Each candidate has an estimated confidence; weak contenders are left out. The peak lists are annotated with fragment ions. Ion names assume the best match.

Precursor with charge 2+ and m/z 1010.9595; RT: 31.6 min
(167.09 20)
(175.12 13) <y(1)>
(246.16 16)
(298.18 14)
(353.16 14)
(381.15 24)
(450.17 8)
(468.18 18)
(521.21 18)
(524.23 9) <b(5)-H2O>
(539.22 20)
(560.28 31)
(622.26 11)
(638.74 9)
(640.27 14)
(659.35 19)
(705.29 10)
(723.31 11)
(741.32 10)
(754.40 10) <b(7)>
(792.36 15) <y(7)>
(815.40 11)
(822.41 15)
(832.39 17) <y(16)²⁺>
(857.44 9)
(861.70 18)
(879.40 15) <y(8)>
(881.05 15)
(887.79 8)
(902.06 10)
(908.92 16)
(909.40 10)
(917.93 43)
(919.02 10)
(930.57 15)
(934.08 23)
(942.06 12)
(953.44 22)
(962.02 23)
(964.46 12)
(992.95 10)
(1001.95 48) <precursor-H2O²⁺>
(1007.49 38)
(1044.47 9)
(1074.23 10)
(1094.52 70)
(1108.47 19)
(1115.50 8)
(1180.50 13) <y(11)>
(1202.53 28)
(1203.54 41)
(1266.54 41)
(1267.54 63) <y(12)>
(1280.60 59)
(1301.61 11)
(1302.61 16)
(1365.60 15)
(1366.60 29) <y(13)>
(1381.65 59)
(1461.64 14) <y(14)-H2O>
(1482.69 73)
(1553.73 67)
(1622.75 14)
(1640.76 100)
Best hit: ELDPSLVSAN(deam)DSPSGM(ox)QTR
Confidence: possible

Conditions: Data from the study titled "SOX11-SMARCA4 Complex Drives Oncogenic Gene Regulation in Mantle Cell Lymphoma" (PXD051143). This sample is of Homo sapiens origin. enzyme=trypsin. Instrument: Orbitrap Fusion Lumos, HCD.